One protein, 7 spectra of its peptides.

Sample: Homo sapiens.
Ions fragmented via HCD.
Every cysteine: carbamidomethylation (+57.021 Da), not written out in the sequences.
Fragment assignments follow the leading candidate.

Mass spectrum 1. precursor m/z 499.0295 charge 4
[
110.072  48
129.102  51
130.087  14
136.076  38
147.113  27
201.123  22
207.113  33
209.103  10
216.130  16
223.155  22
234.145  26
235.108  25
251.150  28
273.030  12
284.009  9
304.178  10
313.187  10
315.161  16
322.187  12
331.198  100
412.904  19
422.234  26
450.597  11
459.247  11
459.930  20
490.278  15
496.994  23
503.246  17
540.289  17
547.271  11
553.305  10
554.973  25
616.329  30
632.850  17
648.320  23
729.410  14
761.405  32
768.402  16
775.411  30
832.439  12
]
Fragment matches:
147.113: y1 +K
234.145: y2 +S
331.198: y3 +P
503.246: y5 +GD
616.329: y6 +I
729.410: y7 +L
553.305: y11++
251.150: b2 +HL
322.187: b3 +A
459.247: b4 +H
632.850: b12++
422.234: b12+++
459.930: b13+++ +L
554.973: b16+++ +IGD
129.102: y1-H2O
130.087: y1-NH3
313.187: y3-H2O
304.178: b3-H2O
315.161: b6-H2O++
223.155: a2
209.103: internal AH
490.278: internal PAAHL
110.072: imm(H)
Peptide: HLAHSTLKPAAHLIGDPSK
Assignment confidence: confident

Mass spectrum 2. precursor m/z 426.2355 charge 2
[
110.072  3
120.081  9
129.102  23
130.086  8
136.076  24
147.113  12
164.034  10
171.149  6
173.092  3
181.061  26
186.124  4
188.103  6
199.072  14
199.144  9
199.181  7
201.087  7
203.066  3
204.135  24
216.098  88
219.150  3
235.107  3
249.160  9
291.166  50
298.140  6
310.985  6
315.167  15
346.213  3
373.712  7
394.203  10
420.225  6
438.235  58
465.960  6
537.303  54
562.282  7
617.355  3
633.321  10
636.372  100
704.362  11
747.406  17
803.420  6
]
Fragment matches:
147.113: y1 +K
204.135: y2 +G
291.166: y3 +S
438.235: y4 +F
537.303: y5 +V
636.372: y6 +V
216.098: b2 +SQ
315.167: b3 +V
129.102: y1-H2O
130.086: y1-NH3
186.124: y2-H2O
420.225: y4-H2O
747.406: y7-NH3
373.712: y7-H2O++
199.072: b2-NH3
298.140: b3-NH3
188.103: a2
171.149: internal VV-CO
199.144: internal VV
235.107: internal FS
346.213: internal VVF
120.081: imm(F)
Peptide: SQVVFSGK
Assignment confidence: confident

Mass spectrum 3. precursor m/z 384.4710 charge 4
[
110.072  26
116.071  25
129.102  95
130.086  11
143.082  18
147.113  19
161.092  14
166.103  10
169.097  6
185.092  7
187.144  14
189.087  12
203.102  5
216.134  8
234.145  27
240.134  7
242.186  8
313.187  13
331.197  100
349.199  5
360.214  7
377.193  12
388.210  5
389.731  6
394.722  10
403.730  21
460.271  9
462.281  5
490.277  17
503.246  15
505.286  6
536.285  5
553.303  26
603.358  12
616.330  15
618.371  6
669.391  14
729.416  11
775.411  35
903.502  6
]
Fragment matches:
147.113: y1 +K
234.145: y2 +S
331.197: y3 +P
166.103: y3++
503.246: y5 +GD
616.330: y6 +I
729.416: y7 +L
553.303: y11++
189.087: b2 +ST
669.391: b7
403.730: b8++ +H
460.271: b9++ +L
129.102: y1-H2O
130.086: y1-NH3
216.134: y2-H2O
313.187: y3-H2O
394.722: b8-H2O++
161.092: a2
143.082: internal AA
169.097: internal PA
185.092: internal PS
240.134: internal PAA
242.186: internal LK
377.193: internal PAAH
490.277: internal PAAHL
603.358: internal PAAHLI
110.072: imm(H)
Peptide: STLKPAAHLIGDPSK
Assignment confidence: confident

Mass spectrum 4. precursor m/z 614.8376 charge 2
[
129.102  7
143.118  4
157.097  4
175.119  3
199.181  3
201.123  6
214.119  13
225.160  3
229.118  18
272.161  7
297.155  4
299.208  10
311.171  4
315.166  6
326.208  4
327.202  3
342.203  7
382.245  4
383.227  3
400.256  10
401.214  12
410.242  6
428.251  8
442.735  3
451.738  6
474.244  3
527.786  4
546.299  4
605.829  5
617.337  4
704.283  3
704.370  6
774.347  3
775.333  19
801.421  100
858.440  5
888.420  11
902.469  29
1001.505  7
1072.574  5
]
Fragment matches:
175.119: y1 +R
546.299: y5
617.337: y6 +A
704.370: y7 +S
801.421: y8 +P
401.214: y8++
902.469: y9 +T
451.738: y9++
1072.574: y11 +GL
157.097: b2 +GV
214.119: b3 +G
327.202: b4 +L
428.251: b5 +T
442.735: y9-H2O++
527.786: y11-H2O++
410.242: b5-H2O
129.102: a2
299.208: a4
400.256: a5
605.829: prec-H2O++
272.161: internal GLT
Peptide: GVGLTPSAAQTAR
Assignment confidence: confident

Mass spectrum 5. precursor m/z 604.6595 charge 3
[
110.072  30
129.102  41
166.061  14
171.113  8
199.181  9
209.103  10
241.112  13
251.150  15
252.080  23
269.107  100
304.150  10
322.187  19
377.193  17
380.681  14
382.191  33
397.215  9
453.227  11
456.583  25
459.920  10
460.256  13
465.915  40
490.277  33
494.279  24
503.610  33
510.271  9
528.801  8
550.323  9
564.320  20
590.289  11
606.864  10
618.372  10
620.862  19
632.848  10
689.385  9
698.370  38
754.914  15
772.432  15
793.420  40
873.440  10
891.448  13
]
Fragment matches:
304.150: y3 +IGD
793.420: y8
397.215: y8++
772.432: y15++
269.107: b2 +MH
382.191: b3 +L
453.227: b4 +A
590.289: b5 +H
891.448: b8 +STL
510.271: b9++ +K
698.370: b13++
754.914: b14++ +L
380.681: b7-H2O++
873.440: b8-H2O
241.112: a2
171.113: internal IG
209.103: internal AH
251.150: internal HL
322.187: internal HLA
377.193: internal PAAH
490.277: internal PAAHL
110.072: imm(H)
Peptide: MHLAHSTLKPAAHLIGD
Assignment confidence: confident

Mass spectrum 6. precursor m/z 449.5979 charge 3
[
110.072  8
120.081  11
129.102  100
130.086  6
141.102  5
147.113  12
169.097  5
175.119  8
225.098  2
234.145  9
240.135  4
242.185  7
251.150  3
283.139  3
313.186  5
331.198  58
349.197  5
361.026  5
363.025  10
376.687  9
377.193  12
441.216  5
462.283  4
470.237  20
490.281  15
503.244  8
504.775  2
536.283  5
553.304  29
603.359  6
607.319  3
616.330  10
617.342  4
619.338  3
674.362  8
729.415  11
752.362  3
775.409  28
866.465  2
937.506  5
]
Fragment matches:
147.113: y1 +K
234.145: y2 +S
331.198: y3 +P
503.244: y5 +GD
616.330: y6 +I
729.415: y7 +L
866.465: y8 +H
937.506: y9 +A
504.775: y10++ +A
553.304: y11++ +P
617.342: y12++ +K
242.185: b2 +LK
129.102: y1-H2O
130.086: y1-NH3
313.186: y3-H2O
240.135: internal PAA
377.193: internal PAAH
603.359: internal PAAHLI
110.072: imm(H)
Peptide: LKPAAHLIGDPSK
Assignment confidence: confident

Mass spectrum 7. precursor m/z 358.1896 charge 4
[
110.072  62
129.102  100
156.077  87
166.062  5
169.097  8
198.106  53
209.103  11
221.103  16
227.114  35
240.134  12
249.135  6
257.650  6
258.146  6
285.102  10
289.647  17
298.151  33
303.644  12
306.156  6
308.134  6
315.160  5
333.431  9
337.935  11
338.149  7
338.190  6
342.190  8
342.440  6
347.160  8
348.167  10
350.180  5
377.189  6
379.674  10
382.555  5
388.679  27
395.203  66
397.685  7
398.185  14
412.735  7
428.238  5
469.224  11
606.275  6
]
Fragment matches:
156.077: y1 +H
227.114: y2 +A
298.151: y3 +A
395.203: y4 +P
198.106: y4++
412.735: y8++
382.555: y11+++ +LAH
428.238: y12+++ +H
285.102: b2 +M[+15.9949]H
398.185: b3 +L
469.224: b4 +A
303.644: b5++ +H
347.160: b6++ +S
397.685: b7++ +T
209.103: y2-H2O
221.103: b2-CH4SO
388.679: b7-H2O++
342.190: prec-CH4SO++++
169.097: internal PA
240.134: internal PAA
110.072: imm(H)
342.440: prec-CH4SO++++ 13C
Peptide: M[+15.9949]HLAHSTLKPAAH
Assignment confidence: confident

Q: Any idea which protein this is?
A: Lymphotoxin-alpha (LTA, P01374).

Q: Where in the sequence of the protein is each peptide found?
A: GVGLTPSAAQTAR (37-49), MHLAHSTLKPAAH (54-66), MHLAHSTLKPAAHLIGD (54-70), HLAHSTLKPAAHLIGDPSK (55-73), STLKPAAHLIGDPSK (59-73), LKPAAHLIGDPSK (61-73), SQVVFSGK (111-118).

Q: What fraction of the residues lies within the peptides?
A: The peptides include 41 of the 205 residues of the protein (20%).